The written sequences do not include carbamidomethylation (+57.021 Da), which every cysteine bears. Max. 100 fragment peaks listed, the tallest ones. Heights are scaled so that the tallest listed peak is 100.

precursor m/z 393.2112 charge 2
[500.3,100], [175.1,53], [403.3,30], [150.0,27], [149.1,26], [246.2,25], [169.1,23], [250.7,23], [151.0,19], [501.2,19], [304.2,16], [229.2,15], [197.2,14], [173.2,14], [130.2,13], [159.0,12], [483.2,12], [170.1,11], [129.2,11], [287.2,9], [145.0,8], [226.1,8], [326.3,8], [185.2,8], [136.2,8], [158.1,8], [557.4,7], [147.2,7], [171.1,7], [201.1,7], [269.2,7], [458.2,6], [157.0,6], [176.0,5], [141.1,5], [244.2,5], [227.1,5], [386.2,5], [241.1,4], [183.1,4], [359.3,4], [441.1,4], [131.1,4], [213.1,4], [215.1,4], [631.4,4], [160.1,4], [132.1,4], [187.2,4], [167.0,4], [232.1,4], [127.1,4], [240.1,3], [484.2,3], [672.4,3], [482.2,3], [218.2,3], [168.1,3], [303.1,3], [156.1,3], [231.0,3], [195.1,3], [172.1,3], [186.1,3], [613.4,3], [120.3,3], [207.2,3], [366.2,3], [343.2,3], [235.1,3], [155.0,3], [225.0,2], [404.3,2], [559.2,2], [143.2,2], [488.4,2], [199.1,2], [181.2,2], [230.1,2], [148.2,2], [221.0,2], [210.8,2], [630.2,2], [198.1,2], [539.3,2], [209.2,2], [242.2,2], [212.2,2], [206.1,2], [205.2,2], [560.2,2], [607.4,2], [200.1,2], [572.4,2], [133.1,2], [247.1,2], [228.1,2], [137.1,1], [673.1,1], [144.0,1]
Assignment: DGLPVER
Reliability: 98%
Elemental formula: C33H56N10O12 | Calculated monoisotopic mass: 784.4079 Da | Mass error: -0.1 ppm | Matched intensity: 39% | Bond coverage: 5 of 6 | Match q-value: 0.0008 | From protein: Acyl-CoA:diacylglycerol acyltransferase (MSMEI_6404, I7FNG4) | Residues: 41-47 | Precursor neutral mass: 784.408 Da
Labelled peaks:
* 175.1 = y(1)+
* 304.2 = y(2)+
* 403.3 = y(3)+
* 500.3 = y(4)+
* 250.7 = y(4)++
* 613.4 = y(5)+
* 173.2 = b(2)+
* 287.2 = y(2)-NH3+
* 386.2 = y(3)-NH3+
* 483.2 = y(4)-NH3+
* 155.0 = b(2)-H2O+
* 145.0 = a(2)+
* 404.3 = y(3)+ 13C
* 484.2 = y(4)-NH3+ 13C
* 501.2 = y(4)+ 13C

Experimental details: This one is from Mycolicibacterium smegmatis. Conditions of this sample: material: whole cells; medium: Middlebrook 7H9; time: mid-exponential phase (OD600 0.8); genotype: wild type. Digested with trypsin. The experiment used Orbitrap Fusion as its mass spectrometer. Low-resolution MS/MS; allow 0.5 m/z on fragment masses.